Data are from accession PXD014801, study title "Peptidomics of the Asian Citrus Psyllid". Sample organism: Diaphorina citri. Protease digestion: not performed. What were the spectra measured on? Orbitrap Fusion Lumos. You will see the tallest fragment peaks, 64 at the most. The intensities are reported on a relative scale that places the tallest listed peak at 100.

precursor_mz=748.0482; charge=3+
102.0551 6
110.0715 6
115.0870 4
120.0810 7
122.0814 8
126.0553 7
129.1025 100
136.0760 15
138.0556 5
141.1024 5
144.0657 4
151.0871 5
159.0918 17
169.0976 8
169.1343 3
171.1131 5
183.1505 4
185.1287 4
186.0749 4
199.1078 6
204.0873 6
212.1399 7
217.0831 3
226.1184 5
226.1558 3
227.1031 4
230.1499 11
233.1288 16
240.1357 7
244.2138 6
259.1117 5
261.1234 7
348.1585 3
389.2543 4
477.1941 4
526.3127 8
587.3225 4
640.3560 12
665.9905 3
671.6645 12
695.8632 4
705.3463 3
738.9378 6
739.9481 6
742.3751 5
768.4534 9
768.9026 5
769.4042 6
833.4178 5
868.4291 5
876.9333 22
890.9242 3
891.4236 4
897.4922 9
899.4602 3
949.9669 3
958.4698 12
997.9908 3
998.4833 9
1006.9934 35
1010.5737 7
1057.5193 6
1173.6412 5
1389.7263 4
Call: KTPYSEFSEYLEKNHRIT (very likely, 90%)
Molecular formula: C101H152N26O32
Calculated mass: 2241.1066 Da
Mass error: +7.2 ppm
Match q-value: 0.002
Protein match: Small ribosomal subunit protein uS5 (LOC103510157, Q0PXW7)
Location: 250-267
Neutral mass: 2241.123 Da
Peak annotations: {"102.0551": "y1-H2O+", "110.0715": "imm. H", "120.0810": "imm. F", "136.0760": "imm. Y", "171.1131": "int(TP-CO)", "199.1078": "int(TP)", "212.1399": "b2-H2O+", "217.0831": "int(SE)", "230.1499": "b2+", "233.1288": "int(PY-CO)", "261.1234": "int(PY)", "348.1585": "int(PYS)", "389.2543": "y3+", "526.3127": "y4+", "587.3225": "y9++", "640.3560": "y5+", "671.6645": "y16+++", "705.3463": "y17+++", "742.3751": "parent-NH3+++", "768.4534": "y6+", "768.9026": "y12++", "769.4042": "y12++ iso1", "833.4178": "y13++", "868.4291": "y14-NH3++", "876.9333": "y14++", "897.4922": "y7+", "949.9669": "y15-NH3++", "958.4698": "y15++", "997.9908": "y16-H2O++", "998.4833": "y16-NH3++", "1006.9934": "y16++", "1010.5737": "y8+", "1057.5193": "y17++", "1173.6412": "y9+", "1389.7263": "y11+"}